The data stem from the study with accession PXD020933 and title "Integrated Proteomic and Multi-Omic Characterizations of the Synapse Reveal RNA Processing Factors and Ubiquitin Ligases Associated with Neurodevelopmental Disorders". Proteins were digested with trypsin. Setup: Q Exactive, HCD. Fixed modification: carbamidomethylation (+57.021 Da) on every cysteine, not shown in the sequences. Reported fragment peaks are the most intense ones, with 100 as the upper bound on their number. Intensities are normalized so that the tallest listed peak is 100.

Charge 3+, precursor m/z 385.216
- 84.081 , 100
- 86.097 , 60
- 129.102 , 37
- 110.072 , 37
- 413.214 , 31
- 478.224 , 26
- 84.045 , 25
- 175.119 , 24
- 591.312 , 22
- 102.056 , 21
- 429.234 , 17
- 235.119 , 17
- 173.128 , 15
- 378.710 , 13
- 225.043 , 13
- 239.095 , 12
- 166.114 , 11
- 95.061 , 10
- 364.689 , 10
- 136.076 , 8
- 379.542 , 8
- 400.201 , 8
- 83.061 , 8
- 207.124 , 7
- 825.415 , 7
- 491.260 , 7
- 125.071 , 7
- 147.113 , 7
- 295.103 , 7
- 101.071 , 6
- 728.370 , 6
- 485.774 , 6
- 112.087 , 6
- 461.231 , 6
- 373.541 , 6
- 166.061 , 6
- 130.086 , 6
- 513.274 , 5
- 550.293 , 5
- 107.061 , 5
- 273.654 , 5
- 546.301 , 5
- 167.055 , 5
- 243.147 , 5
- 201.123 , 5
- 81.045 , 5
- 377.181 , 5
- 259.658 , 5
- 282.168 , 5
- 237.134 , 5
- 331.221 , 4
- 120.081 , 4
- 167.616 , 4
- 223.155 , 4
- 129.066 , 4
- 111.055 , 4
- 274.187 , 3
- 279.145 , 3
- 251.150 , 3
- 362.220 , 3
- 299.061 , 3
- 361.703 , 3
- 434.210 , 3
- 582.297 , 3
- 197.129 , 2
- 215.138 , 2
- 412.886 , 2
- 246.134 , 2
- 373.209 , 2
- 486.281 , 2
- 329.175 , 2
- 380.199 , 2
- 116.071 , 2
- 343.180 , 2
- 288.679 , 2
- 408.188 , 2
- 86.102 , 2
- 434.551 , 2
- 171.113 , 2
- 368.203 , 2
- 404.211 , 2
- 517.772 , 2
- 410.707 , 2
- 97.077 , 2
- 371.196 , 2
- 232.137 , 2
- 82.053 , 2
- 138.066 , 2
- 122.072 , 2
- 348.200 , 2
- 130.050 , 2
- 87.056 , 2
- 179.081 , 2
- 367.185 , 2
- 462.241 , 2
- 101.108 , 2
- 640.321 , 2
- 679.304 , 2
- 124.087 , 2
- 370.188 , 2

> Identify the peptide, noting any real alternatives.
KSIPHITSDR
Confidence: very high

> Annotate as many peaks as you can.
* 84.081 = imm(K-NH3)
* 86.097 = imm(L/I)
* 110.072 = imm(H)
* 413.214 = y7²⁺
* 478.224 = y4
* 175.119 = y1
* 591.312 = y5
* 364.689 = y6²⁺
* 379.542 = precursor-NH3³⁺
* 825.415 = y7
* 728.370 = y6
* 112.087 = imm(R-NH3)
* 513.274 = y9²⁺
* 273.654 = b5-NH3²⁺
* 546.301 = b5-NH3
* 377.181 = y3
* 282.168 = b5²⁺
* 404.211 = y7-H2O²⁺
* 101.108 = a1

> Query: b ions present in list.
b5.

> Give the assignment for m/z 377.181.
m/z 377.181 is assigned as y3, that is, the last 3 residues (SDR), charge 1+.